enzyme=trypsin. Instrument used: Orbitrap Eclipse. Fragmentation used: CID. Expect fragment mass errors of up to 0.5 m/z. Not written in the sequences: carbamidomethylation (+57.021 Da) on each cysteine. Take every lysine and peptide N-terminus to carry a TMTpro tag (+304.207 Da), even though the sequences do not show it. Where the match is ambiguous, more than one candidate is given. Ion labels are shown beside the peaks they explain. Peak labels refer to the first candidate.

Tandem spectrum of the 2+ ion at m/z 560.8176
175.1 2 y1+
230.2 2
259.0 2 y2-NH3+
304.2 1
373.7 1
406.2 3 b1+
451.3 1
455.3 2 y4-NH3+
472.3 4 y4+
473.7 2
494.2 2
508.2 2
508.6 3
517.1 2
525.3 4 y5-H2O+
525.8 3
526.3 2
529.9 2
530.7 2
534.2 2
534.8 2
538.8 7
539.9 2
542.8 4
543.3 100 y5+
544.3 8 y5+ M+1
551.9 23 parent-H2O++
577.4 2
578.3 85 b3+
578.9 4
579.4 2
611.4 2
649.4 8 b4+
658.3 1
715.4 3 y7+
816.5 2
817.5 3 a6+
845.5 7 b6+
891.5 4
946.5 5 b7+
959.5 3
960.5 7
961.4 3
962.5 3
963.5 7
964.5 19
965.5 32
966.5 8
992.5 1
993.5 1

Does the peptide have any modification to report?
No, none.

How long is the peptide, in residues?
Its length is 8 residues.

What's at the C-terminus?
R = arginine.

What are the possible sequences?
TGDAPVTR
P(correct): 99%

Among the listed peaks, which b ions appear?
b1, b3, b4, b6 and b7.

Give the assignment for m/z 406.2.
The ion b1+ gives the peak at m/z 406.2; it corresponds to the first residue (T), charge 1+.

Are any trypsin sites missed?
It has none.

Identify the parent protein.
exo-alpha-sialidase (KY5_6912c, A0A291QJD6), residues 604 to 611.